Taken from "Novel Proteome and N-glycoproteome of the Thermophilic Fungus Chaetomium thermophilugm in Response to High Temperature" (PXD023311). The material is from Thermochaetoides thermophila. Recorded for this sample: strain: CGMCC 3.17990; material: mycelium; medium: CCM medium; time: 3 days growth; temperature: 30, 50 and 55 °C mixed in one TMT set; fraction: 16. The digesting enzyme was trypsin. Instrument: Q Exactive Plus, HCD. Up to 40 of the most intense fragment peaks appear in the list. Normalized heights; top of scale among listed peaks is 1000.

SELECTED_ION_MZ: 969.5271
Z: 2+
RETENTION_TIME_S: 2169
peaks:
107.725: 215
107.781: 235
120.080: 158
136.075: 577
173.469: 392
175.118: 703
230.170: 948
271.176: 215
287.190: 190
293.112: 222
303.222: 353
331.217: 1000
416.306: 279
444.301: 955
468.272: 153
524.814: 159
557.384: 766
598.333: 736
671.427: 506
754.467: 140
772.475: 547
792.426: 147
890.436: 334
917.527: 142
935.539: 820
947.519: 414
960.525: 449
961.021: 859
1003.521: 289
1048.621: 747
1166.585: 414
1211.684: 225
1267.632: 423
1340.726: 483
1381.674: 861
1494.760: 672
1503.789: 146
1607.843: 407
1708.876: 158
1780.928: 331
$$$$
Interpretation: [TMT6plex]-TLLNTYIYEYFIR
Est. probability: 99%
Not ruled out: -
Modifications: a TMT 6/10/11-plex tag on the N-terminus
Calculated mass: 1937.0501 Da
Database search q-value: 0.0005
Taxon: Chaetomium thermophilum
Measured neutral mass: 1937.040 Da
Order not shown by the fragments: F11-I12
Ions assigned:
mz,ion
175.118,y1 +R
598.333,y4 +YFI
890.436,y6 +YE
1003.521,y7 +I
1166.585,y8 +Y
1267.632,y9 +T
1381.674,y10 +N
1494.760,y11 +L
1607.843,y12 +L
331.217,b1 +[TMT6plex]-T
444.301,b2 +L
557.384,b3 +L
671.427,b4 +N
772.475,b5 +T
935.539,b6 +Y
1048.621,b7 +I
1211.684,b8 +Y
1340.726,b9 +E
1503.789,b10 +Y
271.176,y2-NH3
754.467,b5-H2O
917.527,b6-H2O
303.222,a1
416.306,a2
960.525,prec-H2O^2
961.021,prec-NH3^2
293.112,internal YE
120.080,imm. F
136.075,imm. Y
230.170,whole tag